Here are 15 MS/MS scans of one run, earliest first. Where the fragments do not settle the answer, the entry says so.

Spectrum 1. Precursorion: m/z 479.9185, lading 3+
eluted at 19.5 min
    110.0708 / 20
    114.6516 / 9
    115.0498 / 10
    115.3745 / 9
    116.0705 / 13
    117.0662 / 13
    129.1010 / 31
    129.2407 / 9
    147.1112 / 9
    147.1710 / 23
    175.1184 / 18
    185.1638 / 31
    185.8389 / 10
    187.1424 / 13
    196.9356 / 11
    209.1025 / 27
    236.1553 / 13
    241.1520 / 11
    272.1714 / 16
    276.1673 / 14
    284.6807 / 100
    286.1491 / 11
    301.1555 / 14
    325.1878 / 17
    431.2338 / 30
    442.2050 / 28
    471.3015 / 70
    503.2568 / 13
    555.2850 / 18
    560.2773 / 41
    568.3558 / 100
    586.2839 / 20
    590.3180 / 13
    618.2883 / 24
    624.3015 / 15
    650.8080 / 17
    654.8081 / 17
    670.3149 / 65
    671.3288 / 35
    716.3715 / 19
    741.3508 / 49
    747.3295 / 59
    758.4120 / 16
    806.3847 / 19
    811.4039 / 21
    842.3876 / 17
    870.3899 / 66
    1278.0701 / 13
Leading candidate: [Acetyl]-RNEIDAEPPAKR
How sure: 60%
Could also be: other (40%)
Peak annotations: y1 = 175.1184 | y4 = 471.3015 | y4++ = 236.1553 | y5 = 568.3558 | y5++ = 284.6807 | b3 = 442.2050 | b4 = 555.2850 | b5 = 670.3149 | b6 = 741.3508 | b7 = 870.3899 | y5-NH3++ = 276.1673

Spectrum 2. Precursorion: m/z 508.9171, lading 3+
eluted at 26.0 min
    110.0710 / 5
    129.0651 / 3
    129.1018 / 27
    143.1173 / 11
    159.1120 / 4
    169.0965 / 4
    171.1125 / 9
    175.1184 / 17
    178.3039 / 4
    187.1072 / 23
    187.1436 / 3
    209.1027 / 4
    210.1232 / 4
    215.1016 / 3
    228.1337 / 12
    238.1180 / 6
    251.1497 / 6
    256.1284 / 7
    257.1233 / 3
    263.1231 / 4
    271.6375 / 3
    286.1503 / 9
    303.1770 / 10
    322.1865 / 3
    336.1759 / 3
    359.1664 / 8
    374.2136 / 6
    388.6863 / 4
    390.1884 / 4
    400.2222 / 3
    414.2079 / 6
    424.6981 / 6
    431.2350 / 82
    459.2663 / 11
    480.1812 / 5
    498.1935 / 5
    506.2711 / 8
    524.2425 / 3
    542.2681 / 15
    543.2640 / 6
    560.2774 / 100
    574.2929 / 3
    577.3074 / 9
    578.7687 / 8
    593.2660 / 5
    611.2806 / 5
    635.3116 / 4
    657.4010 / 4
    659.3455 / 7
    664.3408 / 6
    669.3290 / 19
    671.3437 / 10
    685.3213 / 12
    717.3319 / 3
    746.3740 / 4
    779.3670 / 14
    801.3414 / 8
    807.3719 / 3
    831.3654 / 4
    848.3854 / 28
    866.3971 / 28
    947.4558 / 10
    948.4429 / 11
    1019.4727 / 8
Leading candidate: [Acetyl]-NVIHASDSVEGAQR
How sure: 85%
Could also be: other (15%)
Peak annotations: y1 = 175.1184 | y2 = 303.1770 | y3 = 374.2136 | y4 = 431.2350 | y5 = 560.2774 | y6 = 659.3455 | y7 = 746.3740 | y9 = 948.4429 | y10 = 1019.4727 | y11++ = 578.7687 | y12++ = 635.3116 | b2 = 256.1284 | b4 = 506.2711 | b5 = 577.3074 | b6 = 664.3408 | b7 = 779.3670 | b7++ = 390.1884 | b8 = 866.3971 | y2-NH3 = 286.1503 | y4-NH3 = 414.2079 | y5-H2O = 542.2681 | y5-H2O++ = 271.6375 | b2-H2O = 238.1180 | b8-H2O = 848.3854 | b8-H2O++ = 424.6981 | b9-H2O = 947.4558 | a1 = 129.0651 | a2 = 228.1337 | SV-CO internal = 159.1120 | SV-H2O internal = 169.0965 | SV internal = 187.1072 | HA internal = 209.1027 | IH internal = 251.1497 | GAQ internal = 257.1233 | IHA internal = 322.1865 | imm. H = 110.0710

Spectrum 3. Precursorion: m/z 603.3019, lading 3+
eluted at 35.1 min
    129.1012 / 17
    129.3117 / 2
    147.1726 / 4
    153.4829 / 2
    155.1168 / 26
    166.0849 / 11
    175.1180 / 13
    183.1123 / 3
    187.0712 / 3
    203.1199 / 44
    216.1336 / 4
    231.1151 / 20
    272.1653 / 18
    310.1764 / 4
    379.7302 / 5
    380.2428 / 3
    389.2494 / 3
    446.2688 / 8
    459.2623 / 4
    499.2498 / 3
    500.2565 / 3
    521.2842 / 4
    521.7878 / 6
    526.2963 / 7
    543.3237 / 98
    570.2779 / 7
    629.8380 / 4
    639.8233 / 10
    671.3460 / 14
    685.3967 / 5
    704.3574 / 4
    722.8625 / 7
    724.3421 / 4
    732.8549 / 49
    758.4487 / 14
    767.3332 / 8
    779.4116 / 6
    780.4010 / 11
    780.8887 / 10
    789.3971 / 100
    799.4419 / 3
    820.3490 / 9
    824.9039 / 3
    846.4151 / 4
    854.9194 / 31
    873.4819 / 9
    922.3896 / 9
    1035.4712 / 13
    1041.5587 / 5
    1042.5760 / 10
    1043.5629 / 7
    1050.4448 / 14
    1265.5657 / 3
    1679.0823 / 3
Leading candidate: VMLGETNPADSKPGTIR plus a sodium ion in place of a proton (+21.982 Da), site not determined
How sure: 90%
Could also be: none in contention
Peak annotations: y1 = 175.1180 | y3 = 389.2494 | y4 = 446.2688 | y5 = 543.3237 | y5++ = 272.1653 | y7 = 758.4487 | y7++ = 379.7302 | y8 = 873.4819 | y10 = 1041.5587 | y10++ = 521.2842 | y14++ = 732.8549 | y15++ = 789.3971 | y16++ = 854.9194 | y16+++ = 570.2779 | b2 = 231.1151 | b7 = 767.3332 | b10 = 1050.4448 | b12 = 1265.5657 | y5-NH3 = 526.2963 | y14-NH3++ = 724.3421 | y15-H2O++ = 780.4010 | y15-NH3++ = 780.8887 | y16-NH3++ = 846.4151 | a2 = 203.1199 | AD internal = 187.0712 | SK internal = 216.1336 | PADSK internal = 499.2498

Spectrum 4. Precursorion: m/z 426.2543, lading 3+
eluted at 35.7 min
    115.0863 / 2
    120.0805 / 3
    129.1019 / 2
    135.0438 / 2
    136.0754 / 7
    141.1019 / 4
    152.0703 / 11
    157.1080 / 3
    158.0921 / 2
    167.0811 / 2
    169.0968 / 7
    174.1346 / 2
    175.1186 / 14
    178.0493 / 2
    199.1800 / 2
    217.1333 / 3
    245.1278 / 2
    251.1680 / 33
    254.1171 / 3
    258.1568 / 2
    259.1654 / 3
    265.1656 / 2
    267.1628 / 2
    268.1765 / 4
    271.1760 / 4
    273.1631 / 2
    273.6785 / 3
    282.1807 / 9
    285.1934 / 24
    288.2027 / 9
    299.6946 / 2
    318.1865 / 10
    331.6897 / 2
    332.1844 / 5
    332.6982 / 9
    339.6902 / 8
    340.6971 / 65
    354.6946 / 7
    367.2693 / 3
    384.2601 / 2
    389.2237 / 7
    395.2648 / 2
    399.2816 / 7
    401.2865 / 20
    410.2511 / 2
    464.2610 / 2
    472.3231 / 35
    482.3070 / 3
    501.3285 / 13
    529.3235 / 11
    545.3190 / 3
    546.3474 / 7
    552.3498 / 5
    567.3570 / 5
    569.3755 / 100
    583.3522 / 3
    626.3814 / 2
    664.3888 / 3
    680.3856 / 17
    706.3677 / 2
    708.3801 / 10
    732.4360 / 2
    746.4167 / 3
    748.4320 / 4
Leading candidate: no peptide assigned

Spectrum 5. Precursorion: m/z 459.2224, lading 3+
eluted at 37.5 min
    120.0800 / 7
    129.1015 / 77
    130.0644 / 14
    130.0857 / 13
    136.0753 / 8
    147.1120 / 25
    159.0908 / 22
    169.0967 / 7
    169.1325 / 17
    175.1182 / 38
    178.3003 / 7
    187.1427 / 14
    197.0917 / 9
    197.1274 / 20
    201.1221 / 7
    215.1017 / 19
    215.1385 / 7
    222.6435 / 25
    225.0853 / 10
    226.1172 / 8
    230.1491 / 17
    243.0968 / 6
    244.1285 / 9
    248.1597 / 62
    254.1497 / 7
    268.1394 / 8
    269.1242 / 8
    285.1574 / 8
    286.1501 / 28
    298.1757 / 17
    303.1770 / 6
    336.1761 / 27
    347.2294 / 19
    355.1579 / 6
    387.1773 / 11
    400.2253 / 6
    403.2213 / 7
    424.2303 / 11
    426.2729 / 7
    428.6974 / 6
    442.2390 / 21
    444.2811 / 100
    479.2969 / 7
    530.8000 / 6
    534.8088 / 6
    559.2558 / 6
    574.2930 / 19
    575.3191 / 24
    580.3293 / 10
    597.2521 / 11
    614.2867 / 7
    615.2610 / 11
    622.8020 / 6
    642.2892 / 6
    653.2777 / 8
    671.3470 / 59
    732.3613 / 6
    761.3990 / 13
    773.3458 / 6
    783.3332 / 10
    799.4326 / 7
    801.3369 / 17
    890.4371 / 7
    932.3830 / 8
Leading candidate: [Acetyl]-AEDKEWMPVTK
How sure: 85%
Could also be: other (15%)
Peak annotations: y1 = 147.1120 | y2 = 248.1597 | y3 = 347.2294 | y4 = 444.2811 | y4++ = 222.6435 | y5 = 575.3191 | y6 = 761.3990 | y7 = 890.4371 | b2 = 243.0968 | b5 = 615.2610 | b6 = 801.3369 | b7 = 932.3830 | y1-H2O = 129.1015 | y1-NH3 = 130.0857 | y2-H2O = 230.1491 | y4-H2O = 426.2729 | y10-H2O++ = 622.8020 | b2-H2O = 225.0853 | b5-H2O = 597.2521 | b6-H2O = 783.3332 | a2 = 215.1017 | a6 = 773.3458 | PV-CO internal = 169.1325 | PV internal = 197.1274 | VT internal = 201.1221 | DK internal = 244.1285 | PVT internal = 298.1757 | imm. W = 159.0908

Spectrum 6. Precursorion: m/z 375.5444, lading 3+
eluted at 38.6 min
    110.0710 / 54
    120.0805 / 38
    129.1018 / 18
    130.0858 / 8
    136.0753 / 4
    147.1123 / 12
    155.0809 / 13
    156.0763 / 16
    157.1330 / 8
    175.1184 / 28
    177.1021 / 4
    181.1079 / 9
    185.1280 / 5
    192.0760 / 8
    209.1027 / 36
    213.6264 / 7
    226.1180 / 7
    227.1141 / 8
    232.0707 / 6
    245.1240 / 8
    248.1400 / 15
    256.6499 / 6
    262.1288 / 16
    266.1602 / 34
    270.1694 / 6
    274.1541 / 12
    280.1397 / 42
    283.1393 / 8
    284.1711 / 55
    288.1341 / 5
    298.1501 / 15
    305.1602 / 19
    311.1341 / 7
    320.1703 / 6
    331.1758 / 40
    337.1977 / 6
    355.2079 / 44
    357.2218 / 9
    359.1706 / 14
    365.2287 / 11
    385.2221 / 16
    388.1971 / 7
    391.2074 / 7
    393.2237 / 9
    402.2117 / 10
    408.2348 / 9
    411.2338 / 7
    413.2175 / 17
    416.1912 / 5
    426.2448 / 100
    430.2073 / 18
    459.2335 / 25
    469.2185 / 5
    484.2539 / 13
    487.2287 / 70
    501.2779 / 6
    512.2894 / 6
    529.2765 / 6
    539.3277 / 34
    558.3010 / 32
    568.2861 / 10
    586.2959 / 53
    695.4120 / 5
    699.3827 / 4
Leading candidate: GFT[Dehydrated]AAGVLAAHK
How sure: 80%
Could also be: other (20%)
Peak annotations: y1 = 147.1123 | y2 = 284.1711 | y3 = 355.2079 | y4 = 426.2448 | y4++ = 213.6264 | y5 = 539.3277 | y5++ = 270.1694 | y7 = 695.4120 | b3 = 288.1341 | b4 = 359.1706 | b5 = 430.2073 | b6 = 487.2287 | b7 = 586.2959 | b8 = 699.3827 | y1-H2O = 129.1018 | y1-NH3 = 130.0858 | y2-H2O = 266.1602 | y3-H2O = 337.1977 | y4-H2O = 408.2348 | b6-H2O = 469.2185 | b7-H2O = 568.2861 | a2 = 177.1021 | a4 = 331.1758 | a5 = 402.2117 | a6 = 459.2335 | a7 = 558.3010 | T[Dehydrated]A internal = 155.0809 | LA-CO internal = 157.1330 | AH-CO internal = 181.1079 | LA internal = 185.1280 | AH internal = 209.1027 | T[Dehydrated]AA internal = 226.1180 | AAH internal = 280.1397 | T[Dehydrated]AAG internal = 283.1393 | LAAH internal = 393.2237 | imm. H = 110.0710 | imm. F = 120.0805

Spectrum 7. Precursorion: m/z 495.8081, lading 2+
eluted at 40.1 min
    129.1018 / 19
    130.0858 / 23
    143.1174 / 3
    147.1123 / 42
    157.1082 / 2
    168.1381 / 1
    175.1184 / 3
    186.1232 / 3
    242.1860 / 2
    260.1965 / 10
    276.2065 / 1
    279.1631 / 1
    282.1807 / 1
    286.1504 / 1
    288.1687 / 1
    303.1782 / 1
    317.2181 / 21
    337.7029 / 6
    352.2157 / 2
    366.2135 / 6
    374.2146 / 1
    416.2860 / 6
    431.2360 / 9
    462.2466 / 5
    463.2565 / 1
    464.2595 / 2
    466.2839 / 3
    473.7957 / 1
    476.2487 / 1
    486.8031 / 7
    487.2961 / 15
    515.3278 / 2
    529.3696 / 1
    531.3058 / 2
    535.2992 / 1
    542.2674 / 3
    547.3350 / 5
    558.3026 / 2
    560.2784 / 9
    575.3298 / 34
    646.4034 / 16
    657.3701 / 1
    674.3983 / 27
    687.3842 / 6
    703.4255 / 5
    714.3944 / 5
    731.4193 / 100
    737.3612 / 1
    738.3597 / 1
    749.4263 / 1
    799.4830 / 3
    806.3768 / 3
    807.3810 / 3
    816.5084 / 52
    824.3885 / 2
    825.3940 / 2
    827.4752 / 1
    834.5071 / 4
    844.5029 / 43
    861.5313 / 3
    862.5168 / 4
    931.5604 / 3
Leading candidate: [Delta:H(2)C(2)]-YRTKVGLK
How sure: 80%
Could also be: other (20%)
Peak annotations: y1 = 147.1123 | y2 = 260.1965 | y3 = 317.2181 | y4 = 416.2860 | b4 = 575.3298 | b4++ = 288.1687 | b5 = 674.3983 | b5++ = 337.7029 | b6 = 731.4193 | b6++ = 366.2135 | b7 = 844.5029 | y1-H2O = 129.1018 | y1-NH3 = 130.0858 | y2-H2O = 242.1860 | b4-NH3 = 558.3026 | b4-H2O++ = 279.1631 | b5-NH3 = 657.3701 | b6-NH3 = 714.3944 | b7-NH3 = 827.4752 | a4 = 547.3350 | a5 = 646.4034 | a6 = 703.4255 | a7 = 816.5084 | precursor-H2O++ = 486.8031 | precursor-NH3++ = 487.2961

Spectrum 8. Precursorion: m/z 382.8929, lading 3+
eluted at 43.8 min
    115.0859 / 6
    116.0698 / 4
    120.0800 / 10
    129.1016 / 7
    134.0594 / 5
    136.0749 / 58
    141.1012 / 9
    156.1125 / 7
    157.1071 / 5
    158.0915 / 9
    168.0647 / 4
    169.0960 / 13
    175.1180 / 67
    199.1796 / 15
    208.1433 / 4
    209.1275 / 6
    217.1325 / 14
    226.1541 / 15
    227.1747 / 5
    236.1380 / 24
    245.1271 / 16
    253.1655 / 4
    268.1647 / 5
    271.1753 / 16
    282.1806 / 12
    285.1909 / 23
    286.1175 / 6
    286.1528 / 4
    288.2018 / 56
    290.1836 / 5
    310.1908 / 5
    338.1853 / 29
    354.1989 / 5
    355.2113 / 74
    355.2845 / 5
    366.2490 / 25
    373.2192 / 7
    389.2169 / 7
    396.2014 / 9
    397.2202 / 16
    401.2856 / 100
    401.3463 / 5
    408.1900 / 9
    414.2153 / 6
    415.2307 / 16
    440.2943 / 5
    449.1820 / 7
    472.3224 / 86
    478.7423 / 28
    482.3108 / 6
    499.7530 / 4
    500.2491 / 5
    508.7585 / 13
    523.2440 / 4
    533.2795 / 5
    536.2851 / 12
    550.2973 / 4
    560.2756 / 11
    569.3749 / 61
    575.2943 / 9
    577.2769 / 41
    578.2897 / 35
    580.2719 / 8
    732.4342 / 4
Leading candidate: [Acetyl]-KPFYPALIR
How sure: 45%
Could also be: other (55%)
Peak annotations: y1 = 175.1180 | y2 = 288.2018 | y3 = 401.2856 | y4 = 472.3224 | y5 = 569.3749 | y5++ = 285.1909 | y6 = 732.4342 | b2 = 268.1647 | b3 = 415.2307 | b4 = 578.2897 | y1-H2O = 157.1071 | y1-NH3 = 158.0915 | y2-NH3 = 271.1753 | b3-H2O = 397.2202 | a4 = 550.2973 | PA-CO internal = 141.1012 | PA internal = 169.0960 | LI-CO internal = 199.1796 | PF-CO internal = 217.1325 | LI internal = 227.1747 | PF internal = 245.1271 | PAL internal = 282.1806 | PFY internal = 408.1900 | imm. F = 120.0800 | imm. Y = 136.0749

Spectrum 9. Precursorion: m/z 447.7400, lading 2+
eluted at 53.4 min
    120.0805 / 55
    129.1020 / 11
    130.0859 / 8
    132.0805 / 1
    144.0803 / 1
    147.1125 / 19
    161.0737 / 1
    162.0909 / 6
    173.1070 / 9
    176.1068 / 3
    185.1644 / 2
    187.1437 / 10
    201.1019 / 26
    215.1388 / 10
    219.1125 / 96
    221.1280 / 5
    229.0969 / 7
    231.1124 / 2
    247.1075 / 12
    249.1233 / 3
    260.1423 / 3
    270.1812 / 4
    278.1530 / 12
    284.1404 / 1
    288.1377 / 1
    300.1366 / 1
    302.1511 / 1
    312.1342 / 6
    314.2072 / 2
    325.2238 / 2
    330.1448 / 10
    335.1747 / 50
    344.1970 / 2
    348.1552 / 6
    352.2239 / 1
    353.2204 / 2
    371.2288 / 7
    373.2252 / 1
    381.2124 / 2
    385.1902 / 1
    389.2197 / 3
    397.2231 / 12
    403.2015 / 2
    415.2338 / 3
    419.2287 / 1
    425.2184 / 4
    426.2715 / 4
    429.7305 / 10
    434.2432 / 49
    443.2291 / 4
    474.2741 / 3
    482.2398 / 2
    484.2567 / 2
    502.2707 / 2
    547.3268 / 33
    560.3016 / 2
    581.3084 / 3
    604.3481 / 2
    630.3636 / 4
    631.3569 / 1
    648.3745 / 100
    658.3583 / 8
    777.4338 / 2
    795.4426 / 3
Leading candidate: [Acetyl]-GFTLVGMK
How sure: 85%
Could also be: other (15%)
Peak annotations: y1 = 147.1125 | y2 = 278.1530 | y3 = 335.1747 | y4 = 434.2432 | y5 = 547.3268 | y6 = 648.3745 | y7 = 795.4426 | b2 = 247.1075 | b3 = 348.1552 | b5 = 560.3016 | y1-H2O = 129.1020 | y1-NH3 = 130.0859 | y2-H2O = 260.1423 | y6-H2O = 630.3636 | y7-H2O = 777.4338 | y7-H2O++ = 389.2197 | b2-H2O = 229.0969 | b3-H2O = 330.1448 | b4-H2O = 443.2291 | a2 = 219.1125 | TL-CO internal = 187.1437 | TL internal = 215.1388 | FT-CO internal = 221.1280 | FT-H2O internal = 231.1124 | FT internal = 249.1233 | LVG internal = 270.1812 | VGM internal = 288.1377 | TLV internal = 314.2072 | TLVG internal = 371.2288 | imm. F = 120.0805

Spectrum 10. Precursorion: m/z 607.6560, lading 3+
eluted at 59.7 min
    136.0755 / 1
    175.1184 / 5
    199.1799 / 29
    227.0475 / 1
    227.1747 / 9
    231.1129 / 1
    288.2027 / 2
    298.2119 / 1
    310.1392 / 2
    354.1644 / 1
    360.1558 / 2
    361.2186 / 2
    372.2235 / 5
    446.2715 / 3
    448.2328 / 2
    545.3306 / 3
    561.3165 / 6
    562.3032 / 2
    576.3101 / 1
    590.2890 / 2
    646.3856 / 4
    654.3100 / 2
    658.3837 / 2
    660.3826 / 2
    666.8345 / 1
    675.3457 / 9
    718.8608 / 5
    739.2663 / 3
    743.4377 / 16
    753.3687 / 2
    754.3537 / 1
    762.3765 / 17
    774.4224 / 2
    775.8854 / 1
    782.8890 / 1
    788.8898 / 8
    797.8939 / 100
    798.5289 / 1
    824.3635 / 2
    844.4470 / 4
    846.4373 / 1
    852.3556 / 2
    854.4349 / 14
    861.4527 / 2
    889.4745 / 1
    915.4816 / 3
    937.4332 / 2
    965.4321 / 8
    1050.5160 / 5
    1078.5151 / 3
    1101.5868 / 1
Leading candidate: IIASSPEMNLPTVSALR + a sodium ion in place of a proton (+21.982 Da) (site open)
How sure: 90%
Could also be: none in contention
Peak annotations: y1 = 175.1184 | y2 = 288.2027 | y4 = 446.2715 | y6 = 646.3856 | y7 = 743.4377 | y7++ = 372.2235 | y12++ = 675.3457 | y13++ = 718.8608 | y14++ = 762.3765 | y15++ = 797.8939 | y16++ = 854.4349 | b2 = 227.1747 | b3 = 298.2119 | b9 = 965.4321 | b10 = 1078.5151 | y12-NH3++ = 666.8345 | y14-H2O++ = 753.3687 | y15-H2O++ = 788.8898 | a2 = 199.1799 | a9 = 937.4332 | a10 = 1050.5160

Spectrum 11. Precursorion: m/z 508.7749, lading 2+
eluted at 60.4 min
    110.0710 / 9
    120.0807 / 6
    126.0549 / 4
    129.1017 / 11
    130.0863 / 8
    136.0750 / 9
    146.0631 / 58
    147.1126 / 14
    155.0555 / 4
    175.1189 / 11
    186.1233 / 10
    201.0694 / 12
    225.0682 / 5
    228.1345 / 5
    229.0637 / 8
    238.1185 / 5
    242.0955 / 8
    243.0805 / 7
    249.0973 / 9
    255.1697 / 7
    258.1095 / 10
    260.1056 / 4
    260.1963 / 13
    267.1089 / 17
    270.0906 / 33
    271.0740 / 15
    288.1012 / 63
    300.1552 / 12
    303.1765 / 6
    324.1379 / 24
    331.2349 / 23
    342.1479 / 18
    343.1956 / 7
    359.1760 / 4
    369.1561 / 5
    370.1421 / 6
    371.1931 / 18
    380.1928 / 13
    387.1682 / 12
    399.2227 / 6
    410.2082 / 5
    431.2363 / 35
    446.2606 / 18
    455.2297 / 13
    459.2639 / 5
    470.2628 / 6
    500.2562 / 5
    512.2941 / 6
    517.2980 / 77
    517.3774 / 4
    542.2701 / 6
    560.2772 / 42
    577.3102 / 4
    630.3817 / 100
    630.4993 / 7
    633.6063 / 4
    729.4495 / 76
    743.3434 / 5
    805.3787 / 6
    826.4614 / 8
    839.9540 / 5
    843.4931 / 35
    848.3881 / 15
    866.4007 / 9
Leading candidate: [Delta:H(2)C(2)]-M[Oxidation]NVLADALK
How sure: 90%
Could also be: none in contention
Peak annotations: y1 = 147.1126 | y2 = 260.1963 | y3 = 331.2349 | y4 = 446.2606 | y5 = 517.2980 | y6 = 630.3817 | y7 = 729.4495 | y8 = 843.4931 | b2 = 288.1012 | b3 = 387.1682 | b4 = 500.2562 | y1-H2O = 129.1017 | y1-NH3 = 130.0863 | y8-NH3 = 826.4614 | b2-H2O = 270.0906 | b2-NH3 = 271.0740 | b3-H2O = 369.1561 | b3-NH3 = 370.1421 | a1 = 146.0631 | a2 = 260.1056 | a3 = 359.1760 | ADA internal = 258.1095 | LAD internal = 300.1552 | LADA internal = 371.1931 | VLAD internal = 399.2227

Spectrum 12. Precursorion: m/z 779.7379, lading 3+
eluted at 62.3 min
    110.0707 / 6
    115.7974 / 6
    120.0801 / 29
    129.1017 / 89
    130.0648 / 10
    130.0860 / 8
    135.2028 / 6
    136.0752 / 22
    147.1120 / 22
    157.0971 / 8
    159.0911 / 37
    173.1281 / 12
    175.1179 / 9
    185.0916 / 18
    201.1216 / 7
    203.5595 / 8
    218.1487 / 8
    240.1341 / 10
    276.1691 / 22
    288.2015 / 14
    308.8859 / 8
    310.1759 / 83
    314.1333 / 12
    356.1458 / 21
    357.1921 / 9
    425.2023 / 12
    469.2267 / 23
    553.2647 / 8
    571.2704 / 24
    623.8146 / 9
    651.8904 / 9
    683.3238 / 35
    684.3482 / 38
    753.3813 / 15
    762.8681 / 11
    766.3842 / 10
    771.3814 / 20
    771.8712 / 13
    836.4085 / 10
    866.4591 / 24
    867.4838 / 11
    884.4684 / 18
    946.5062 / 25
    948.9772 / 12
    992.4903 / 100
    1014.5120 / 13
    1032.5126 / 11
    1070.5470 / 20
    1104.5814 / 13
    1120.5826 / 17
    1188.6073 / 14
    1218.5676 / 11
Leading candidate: [Delta:H(2)C(2)]-SAEKEISLWFKPEELVDYK
How sure: 85%
Could also be: other (15%)
Peak annotations: y1 = 147.1120 | y2 = 310.1759 | y3 = 425.2023 | y8 = 992.4903 | y9 = 1120.5826 | b2 = 185.0916 | b3 = 314.1333 | b5 = 571.2704 | b6 = 684.3482 | b7 = 771.3814 | b8 = 884.4684 | b9 = 1070.5470 | b17++ = 1014.5120 | y1-H2O = 129.1017 | y1-NH3 = 130.0860 | b5-H2O = 553.2647 | b7-H2O = 753.3813 | b8-H2O = 866.4591 | a2 = 157.0971 | IS-CO internal = 173.1281 | IS internal = 201.1216 | FK internal = 276.1691 | PEE internal = 356.1458 | PEEL internal = 469.2267 | PEELVD internal = 683.3238 | imm. F = 120.0801 | imm. Y = 136.0752 | imm. W = 159.0911

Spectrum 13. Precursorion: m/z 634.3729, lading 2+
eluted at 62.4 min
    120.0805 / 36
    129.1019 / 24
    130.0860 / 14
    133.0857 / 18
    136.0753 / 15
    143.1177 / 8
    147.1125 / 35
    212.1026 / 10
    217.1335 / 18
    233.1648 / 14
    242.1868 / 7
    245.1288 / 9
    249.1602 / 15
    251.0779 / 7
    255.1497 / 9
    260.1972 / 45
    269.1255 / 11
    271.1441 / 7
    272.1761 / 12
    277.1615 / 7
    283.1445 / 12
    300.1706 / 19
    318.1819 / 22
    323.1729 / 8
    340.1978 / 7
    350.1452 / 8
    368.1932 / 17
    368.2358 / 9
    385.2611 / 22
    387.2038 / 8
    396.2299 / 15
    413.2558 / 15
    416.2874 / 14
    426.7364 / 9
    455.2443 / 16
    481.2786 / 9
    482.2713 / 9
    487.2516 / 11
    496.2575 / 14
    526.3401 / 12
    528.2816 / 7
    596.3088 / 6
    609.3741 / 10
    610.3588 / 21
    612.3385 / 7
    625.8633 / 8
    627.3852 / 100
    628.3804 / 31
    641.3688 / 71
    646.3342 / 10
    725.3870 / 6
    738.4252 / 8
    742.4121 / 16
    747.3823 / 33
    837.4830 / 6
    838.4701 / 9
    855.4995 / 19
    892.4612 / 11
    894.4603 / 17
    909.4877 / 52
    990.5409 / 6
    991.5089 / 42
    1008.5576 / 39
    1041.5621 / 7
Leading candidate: unassigned

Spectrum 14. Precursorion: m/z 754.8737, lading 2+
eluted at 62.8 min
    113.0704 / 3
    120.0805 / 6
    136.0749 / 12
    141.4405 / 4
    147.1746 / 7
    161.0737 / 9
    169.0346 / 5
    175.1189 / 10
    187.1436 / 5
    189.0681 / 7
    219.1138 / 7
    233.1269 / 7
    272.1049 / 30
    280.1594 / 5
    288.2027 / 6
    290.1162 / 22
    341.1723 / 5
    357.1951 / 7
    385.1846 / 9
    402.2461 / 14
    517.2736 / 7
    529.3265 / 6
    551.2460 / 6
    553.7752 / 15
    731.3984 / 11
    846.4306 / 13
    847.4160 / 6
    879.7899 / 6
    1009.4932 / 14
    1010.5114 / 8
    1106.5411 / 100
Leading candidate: GMTLPYDTLDQVR
How sure: 99%
Could also be: none in contention
Peak annotations: y1 = 175.1189 | y3 = 402.2461 | y4 = 517.2736 | y6 = 731.3984 | y7 = 846.4306 | y8 = 1009.4932 | y9 = 1106.5411 | y9++ = 553.7752 | b2 = 189.0681 | b3 = 290.1162 | y6-H2O++ = 357.1951 | b3-H2O = 272.1049 | b4-H2O = 385.1846 | a2 = 161.0737 | imm. Y = 136.0749

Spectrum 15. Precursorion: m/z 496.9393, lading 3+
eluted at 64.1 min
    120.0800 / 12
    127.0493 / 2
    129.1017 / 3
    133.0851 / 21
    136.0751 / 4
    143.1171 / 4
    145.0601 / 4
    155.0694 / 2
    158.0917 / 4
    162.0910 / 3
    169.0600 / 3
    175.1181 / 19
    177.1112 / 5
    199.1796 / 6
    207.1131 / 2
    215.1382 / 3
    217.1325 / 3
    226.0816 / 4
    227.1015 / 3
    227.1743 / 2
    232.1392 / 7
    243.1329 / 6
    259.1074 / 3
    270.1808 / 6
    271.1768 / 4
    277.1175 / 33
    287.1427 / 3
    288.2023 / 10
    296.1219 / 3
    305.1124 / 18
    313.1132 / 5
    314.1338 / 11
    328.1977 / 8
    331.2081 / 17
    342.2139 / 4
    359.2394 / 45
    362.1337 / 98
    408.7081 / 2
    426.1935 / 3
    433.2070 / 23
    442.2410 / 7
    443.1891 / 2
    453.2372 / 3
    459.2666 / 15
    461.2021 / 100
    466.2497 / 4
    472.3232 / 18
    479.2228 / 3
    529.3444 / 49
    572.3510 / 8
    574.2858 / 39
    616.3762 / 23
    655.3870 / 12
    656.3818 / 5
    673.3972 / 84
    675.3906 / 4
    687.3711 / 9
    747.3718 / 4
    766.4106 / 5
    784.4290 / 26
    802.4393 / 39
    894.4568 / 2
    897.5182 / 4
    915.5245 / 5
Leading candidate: [Delta:H(2)C(2)]-DYGVLLEGSGLALR
How sure: 90%
Could also be: none in contention
Peak annotations: y1 = 175.1181 | y2 = 288.2023 | y3 = 359.2394 | y4 = 472.3232 | y5 = 529.3444 | y6 = 616.3762 | y7 = 673.3972 | y8 = 802.4393 | y9 = 915.5245 | b2 = 305.1124 | b3 = 362.1337 | b4 = 461.2021 | b5 = 574.2858 | b6 = 687.3711 | y1-NH3 = 158.0917 | y2-NH3 = 271.1768 | y3-NH3 = 342.2139 | y7-H2O = 655.3870 | y7-H2O++ = 328.1977 | y8-H2O = 784.4290 | y9-H2O = 897.5182 | b4-H2O = 443.1891 | a2 = 277.1175 | a4 = 433.2070 | GS-H2O internal = 127.0493 | GS internal = 145.0601 | LL-CO internal = 199.1796 | LE-CO internal = 215.1382 | LL internal = 227.1743 | LE internal = 243.1329 | GVL internal = 270.1808 | imm. Y = 136.0751

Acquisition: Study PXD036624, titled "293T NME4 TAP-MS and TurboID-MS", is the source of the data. Material from Homo sapiens was analysed. Enzyme: trypsin. Run on Q Exactive HF, fragmented with HCD.